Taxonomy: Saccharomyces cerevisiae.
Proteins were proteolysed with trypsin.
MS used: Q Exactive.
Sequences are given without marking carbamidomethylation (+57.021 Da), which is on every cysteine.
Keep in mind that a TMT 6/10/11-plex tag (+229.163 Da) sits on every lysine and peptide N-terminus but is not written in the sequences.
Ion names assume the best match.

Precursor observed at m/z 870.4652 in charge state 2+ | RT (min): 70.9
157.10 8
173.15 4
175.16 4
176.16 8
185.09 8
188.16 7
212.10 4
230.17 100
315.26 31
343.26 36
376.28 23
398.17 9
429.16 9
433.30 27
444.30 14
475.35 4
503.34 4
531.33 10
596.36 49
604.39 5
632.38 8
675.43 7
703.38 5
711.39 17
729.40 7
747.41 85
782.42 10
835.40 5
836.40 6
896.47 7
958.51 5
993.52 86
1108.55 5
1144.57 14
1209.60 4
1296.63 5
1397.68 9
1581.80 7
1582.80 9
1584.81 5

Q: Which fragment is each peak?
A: 376.28 = y1, 433.30 = y2, 596.36 = y3, 711.39 = y4, 782.42 = y5, 896.47 = y6, 993.52 = y7, 1108.55 = y8, 1209.60 = y9, 1296.63 = y10, 1397.68 = y11, 343.26 = b1, 444.30 = b2, 531.33 = b3, 632.38 = b4, 747.41 = b5, 958.51 = b7, 1144.57 = b9, 729.40 = b5-H2O, 315.26 = a1, 503.34 = a3, 604.39 = a4, 212.10 = PN internal, 398.17 = DPNA internal, 230.17 = cleaved tag

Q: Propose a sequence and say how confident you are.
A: ITSTDPNADYGK
Reliability: almost certain, 99%

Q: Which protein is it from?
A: Citrate synthase, mitochondrial (CIT1, P00890), residues 238 to 249.

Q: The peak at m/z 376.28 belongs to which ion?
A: Assignment for m/z 376.28: y1, i.e. the last residue (K), charge 1+.